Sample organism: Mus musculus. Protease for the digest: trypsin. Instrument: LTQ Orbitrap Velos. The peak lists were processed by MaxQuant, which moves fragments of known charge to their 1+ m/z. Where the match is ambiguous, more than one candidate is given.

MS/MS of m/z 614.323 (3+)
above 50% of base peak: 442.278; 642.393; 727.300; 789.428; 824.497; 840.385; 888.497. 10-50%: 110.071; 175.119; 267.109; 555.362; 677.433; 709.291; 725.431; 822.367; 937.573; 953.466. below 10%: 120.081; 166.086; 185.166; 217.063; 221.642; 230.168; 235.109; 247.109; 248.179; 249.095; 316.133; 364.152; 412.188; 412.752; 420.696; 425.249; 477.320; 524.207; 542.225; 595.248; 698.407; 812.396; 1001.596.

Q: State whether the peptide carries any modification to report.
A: Yes, namely oxidation on M11.

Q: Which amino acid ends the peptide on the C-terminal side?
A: The residue is arginine (R).

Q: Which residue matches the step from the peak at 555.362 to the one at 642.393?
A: A residue mass of 87.032, that of serine (S), matches the observed gap of 87.031.

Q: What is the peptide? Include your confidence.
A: EHSSTANIIVM[Oxidation]SLPVAR, secure, 99%

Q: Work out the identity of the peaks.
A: {"H immonium": 110.071, "y1": 175.119, "y4++": 221.642, "int VM[Oxidation]": 247.109, "b2-H2O": 249.095, "b2": 267.109, "b7++": 364.152, "b8++": 420.696, "y4-NH3": 425.249, "y4": 442.278, "b5-H2O": 524.207, "b5": 542.225, "y5": 555.362, "b6-H2O": 595.248, "y6": 642.393, "b7-H2O": 709.291, "y7-CH4SO": 725.431, "b7": 727.300, "y7": 789.428, "b8-H2O": 822.367, "y8-CH4SO": 824.497, "b8": 840.385, "y8": 888.497, "b9": 953.466}

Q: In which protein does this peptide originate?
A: Solute carrier family 12 member 2 (Slc12a2, P55012), residues 1151 to 1167.

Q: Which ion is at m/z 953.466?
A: m/z 953.466 = b9; the first 9 residues (EHSSTANII), charge 1+.

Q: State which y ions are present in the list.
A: y1, y4, y5, y6, y7 and y8.

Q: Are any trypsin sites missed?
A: There are none.